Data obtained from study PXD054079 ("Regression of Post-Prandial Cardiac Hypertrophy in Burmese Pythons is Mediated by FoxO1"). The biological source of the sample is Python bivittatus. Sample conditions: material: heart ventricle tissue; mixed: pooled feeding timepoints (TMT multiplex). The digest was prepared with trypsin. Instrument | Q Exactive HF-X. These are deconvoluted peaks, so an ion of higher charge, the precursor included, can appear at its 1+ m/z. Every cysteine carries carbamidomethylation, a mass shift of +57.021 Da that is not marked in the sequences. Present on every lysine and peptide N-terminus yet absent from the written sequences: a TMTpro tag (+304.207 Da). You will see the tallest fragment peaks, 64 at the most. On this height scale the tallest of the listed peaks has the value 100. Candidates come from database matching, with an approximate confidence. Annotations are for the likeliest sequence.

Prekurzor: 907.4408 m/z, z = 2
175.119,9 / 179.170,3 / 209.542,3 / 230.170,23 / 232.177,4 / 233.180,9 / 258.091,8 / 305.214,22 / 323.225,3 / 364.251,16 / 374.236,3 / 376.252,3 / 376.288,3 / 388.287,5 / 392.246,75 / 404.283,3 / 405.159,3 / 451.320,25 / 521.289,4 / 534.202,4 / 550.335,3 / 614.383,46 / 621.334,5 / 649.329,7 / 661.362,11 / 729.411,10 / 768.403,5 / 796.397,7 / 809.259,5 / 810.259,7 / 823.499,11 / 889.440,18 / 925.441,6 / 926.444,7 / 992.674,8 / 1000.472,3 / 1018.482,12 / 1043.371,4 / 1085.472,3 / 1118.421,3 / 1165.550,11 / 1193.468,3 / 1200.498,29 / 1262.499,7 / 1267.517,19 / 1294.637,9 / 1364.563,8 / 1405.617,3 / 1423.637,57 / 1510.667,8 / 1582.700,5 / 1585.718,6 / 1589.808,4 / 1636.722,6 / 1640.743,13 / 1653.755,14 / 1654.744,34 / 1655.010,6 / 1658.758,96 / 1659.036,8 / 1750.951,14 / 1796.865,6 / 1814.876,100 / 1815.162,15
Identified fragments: 451.320: y_1 +K | 614.383: y_2 +Y | 729.411: y_3 +D | 889.440: y_4 +C | 1018.482: y_5 +E | 1165.550: y_6 +F | 392.246: b_1 +S | 649.329: b_3 +PC | 796.397: b_4 +F | 925.441: b_5 +E | 1085.472: b_6 +C | 1200.498: b_7 +D | 1000.472: y_5-18 | 1405.617: y_8-17 | 364.251: a_1 | 621.334: a_3 | 768.403: a_4 | 405.159: internal PCF | 534.202: internal PCFE | 809.259: internal PCFECD | 305.214: intact tag
ID: SPCFECDYK
Estimated probability: 99%
Modified residues: only the fixed ones
Formula: C67[13C]14H122N14[15N]4O24S2
Mass error: -0.1 ppm
Explained intensity: 35%
Bonds covered: 7 of 8
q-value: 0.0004
Taxon: Python bivittatus
Residues the ladder does not order: P2-C3